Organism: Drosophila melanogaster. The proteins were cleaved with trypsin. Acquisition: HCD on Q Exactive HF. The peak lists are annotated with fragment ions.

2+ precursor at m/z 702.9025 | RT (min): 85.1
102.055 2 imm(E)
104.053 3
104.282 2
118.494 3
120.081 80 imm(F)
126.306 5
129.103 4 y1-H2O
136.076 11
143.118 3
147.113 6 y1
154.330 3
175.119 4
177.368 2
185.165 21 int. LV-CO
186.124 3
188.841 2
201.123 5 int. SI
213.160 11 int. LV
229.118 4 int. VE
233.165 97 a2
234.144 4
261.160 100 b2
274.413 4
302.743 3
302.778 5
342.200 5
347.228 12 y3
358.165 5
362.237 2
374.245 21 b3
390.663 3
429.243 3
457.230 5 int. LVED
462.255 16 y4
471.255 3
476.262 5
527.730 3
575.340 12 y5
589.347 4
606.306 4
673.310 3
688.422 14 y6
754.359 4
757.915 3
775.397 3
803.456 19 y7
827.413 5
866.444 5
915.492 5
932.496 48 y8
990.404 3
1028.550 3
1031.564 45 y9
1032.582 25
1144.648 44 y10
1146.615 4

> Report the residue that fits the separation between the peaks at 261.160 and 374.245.
Peak-to-peak difference 113.085; matches leucine or isoleucine (L/I), residue mass 113.084.

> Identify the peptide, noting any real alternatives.
1. LFLVEDIIDSIK (confidence 99%)

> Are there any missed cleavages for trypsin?
No, none.

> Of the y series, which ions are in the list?
y1, y3, y4, y5, y6, y7, y8, y9 and y10.

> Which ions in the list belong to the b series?
b2 and b3.